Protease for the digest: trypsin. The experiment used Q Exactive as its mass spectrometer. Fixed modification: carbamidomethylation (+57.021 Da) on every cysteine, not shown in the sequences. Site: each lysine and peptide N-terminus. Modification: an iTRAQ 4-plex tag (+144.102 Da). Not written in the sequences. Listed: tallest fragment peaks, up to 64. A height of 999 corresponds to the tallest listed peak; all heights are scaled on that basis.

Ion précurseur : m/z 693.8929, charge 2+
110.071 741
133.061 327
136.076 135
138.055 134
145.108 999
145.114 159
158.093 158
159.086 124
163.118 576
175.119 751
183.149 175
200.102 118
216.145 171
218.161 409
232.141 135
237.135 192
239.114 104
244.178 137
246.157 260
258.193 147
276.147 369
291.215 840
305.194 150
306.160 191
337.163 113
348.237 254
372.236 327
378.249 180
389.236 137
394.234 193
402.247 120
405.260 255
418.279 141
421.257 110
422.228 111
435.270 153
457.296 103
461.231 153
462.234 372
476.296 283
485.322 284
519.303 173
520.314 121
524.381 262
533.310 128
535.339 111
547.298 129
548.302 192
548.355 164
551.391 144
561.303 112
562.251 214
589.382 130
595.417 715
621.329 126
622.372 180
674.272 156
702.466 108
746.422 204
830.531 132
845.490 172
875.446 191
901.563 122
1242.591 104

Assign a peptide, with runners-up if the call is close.
- M[+15.9949]GHAGAIIAGGK - 99%

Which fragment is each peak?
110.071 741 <immonium H>
133.061 327 <?>
136.076 135 <?>
138.055 134 <?>
145.108 999 <?>
145.114 159 <?>
158.093 158 <?>
159.086 124 <?>
163.118 576 <?>
175.119 751 <?>
183.149 175 <?>
200.102 118 <?>
216.145 171 <?>
218.161 409 <?>
232.141 135 <?>
237.135 192 <?>
239.114 104 <?>
244.178 137 <?>
246.157 260 <?>
258.193 147 <?>
276.147 369 <?>
291.215 840 <y1+>
305.194 150 <?>
306.160 191 <?>
337.163 113 <?>
348.237 254 <y2+>
372.236 327 <?>
378.249 180 <?>
389.236 137 <?>
394.234 193 <?>
402.247 120 <?>
405.260 255 <y3+>
418.279 141 <?>
421.257 110 <?>
422.228 111 <b3-CH4SO+>
435.270 153 <?>
457.296 103 <?>
461.231 153 <?>
462.234 372 <?>
476.296 283 <y4+>
485.322 284 <?>
519.303 173 <?>
520.314 121 <?>
524.381 262 <?>
533.310 128 <?>
535.339 111 <?>
547.298 129 <?>
548.302 192 <?>
548.355 164 <?>
551.391 144 <?>
561.303 112 <?>
562.251 214 <?>
589.382 130 <y5+>
595.417 715 <?>
621.329 126 <b6-CH4SO+>
622.372 180 <?>
674.272 156 <?>
702.466 108 <y6+>
746.422 204 <?>
830.531 132 <y8+>
845.490 172 <?>
875.446 191 <?>
901.563 122 <y9+>
1242.591 104 <?>

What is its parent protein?
Succinate--CoA ligase [ADP/GDP-forming] subunit alpha, mitochondrial (Suclg1, Q9WUM5), residues 297 to 308.

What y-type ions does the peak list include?
y1, y2, y3, y4, y5, y6, y8 and y9.

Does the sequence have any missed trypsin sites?
It has none.